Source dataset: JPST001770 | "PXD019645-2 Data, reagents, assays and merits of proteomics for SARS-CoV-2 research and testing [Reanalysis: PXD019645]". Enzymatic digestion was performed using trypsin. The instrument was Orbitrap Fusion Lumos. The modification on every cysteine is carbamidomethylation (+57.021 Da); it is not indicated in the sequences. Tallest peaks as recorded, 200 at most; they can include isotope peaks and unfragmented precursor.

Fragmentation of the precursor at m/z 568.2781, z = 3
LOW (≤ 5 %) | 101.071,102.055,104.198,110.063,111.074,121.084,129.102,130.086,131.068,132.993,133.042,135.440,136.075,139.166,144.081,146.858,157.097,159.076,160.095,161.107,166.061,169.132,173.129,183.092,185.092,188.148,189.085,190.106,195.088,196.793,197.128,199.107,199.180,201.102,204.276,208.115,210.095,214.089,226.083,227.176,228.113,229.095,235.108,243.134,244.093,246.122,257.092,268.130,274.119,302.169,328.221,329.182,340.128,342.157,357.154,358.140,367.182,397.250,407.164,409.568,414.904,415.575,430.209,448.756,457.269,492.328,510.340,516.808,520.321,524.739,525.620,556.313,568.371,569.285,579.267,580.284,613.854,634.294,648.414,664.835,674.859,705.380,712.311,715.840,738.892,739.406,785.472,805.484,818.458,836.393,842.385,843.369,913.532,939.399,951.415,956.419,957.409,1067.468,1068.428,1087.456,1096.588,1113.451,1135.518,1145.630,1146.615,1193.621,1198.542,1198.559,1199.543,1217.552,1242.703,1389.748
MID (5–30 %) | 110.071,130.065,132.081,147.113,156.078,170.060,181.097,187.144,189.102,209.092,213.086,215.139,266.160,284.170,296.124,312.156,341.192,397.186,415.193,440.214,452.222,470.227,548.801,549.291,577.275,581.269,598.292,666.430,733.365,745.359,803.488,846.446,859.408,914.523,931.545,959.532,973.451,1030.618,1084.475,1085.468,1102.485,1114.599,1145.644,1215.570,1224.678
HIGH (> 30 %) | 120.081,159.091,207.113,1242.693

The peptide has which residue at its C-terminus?
Lysine, i.e. K.

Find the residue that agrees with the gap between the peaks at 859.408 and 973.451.
Gap of 114.043 observed, consistent with residue mass 114.043 for asparagine (N).

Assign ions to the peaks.
y1 = 147.113; y2 = 284.170; y3 = 341.192; y4 = 470.227; y5 = 598.292; y6 = 745.359; y7 = 859.408; y7 2+ = 430.209; y8 = 973.451; y9 = 1102.485; y10 = 1215.570; y11 2+ = 664.835; b2 = 274.119; y1-H2O = 129.102; y1-NH3 = 130.086; y2-H2O = 266.160; y4-H2O = 452.222; y5-H2O = 580.284; y5-NH3 = 581.269; y7-NH3 = 842.385; y8-NH3 = 956.419; y9-H2O = 1084.475; y9-NH3 = 1085.468; y10-NH3 = 1198.542; b3-H2O = 357.154; a2 = 246.122; internal-STI = 302.169; internal-TII = 328.221; imm. Q = 101.071; imm. E = 102.055; imm. H = 110.071; imm. F = 120.081; imm. W = 159.091; imm. H isotope = 111.074; imm. F isotope = 121.084; imm. W isotope = 160.095; y10-NH3 isotope = 1199.543

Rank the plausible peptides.
* WSTIIENNFQEGHK (0.99)

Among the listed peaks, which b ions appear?
b2.

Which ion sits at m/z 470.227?
m/z 470.227 is assigned as y4, that is, the last 4 residues (EGHK), charge 1+.

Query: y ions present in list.
y1, y2, y3, y4, y5, y6, y7, y8, y9, y10 and y11.

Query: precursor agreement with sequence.
Since the calculated m/z is 568.2776, the error works out to +0.8 ppm.